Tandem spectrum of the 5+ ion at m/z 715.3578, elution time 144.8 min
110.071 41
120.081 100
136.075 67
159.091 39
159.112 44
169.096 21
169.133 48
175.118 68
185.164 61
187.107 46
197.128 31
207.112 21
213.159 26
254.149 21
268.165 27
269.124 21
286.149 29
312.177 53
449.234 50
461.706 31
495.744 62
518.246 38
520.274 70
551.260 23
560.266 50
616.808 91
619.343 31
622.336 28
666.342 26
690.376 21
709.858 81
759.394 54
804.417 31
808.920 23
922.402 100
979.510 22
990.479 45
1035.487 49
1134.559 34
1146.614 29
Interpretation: ERPFYNDLVSFM(ox)TSGPVVVSVLEGENAVAHHR
Confidence: confident, 99%
Modified residues: oxidation on M12 | Formula: C158H242N44O49S | Theoretical neutral mass: 3571.7518 Da | Error: +0.2 ppm | Cleavages seen: 18 of 31 | Precursor neutral mass: 3571.753 Da | Order not shown by the fragments: E1-R2, P3-D7, S10-V17, G24-E25
Marked peaks: 110.071 immonium H; 120.081 immonium F; 136.075 immonium Y; 159.112 internal-VS-CO; 169.096 internal-VS-H2O; 169.133 internal-PV-CO; 175.118 y1; 185.164 internal-LV-CO; 187.107 internal-VS; 197.128 internal-PV; 213.159 internal-LV; 254.149 internal-GPV; 269.124 b2-NH3; 286.149 b2; 312.177 y2; 449.234 y3; 461.706 b7 2+; 495.744 y9 2+; 518.246 b8 2+; 520.274 y4; 551.260 y10-H2O 2+; 560.266 y10 2+; 616.808 y11 2+; 619.343 y5; 666.342 y12 2+; 690.376 y6; 709.858 y13 2+; 759.394 y14 2+; 804.417 y7; 808.920 y15 2+; 922.402 b7; 990.479 y9; 1035.487 b8; 1134.559 b9

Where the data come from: Protease: trypsin. Mass spectrometer: Q Exactive. Fragmentation method: HCD.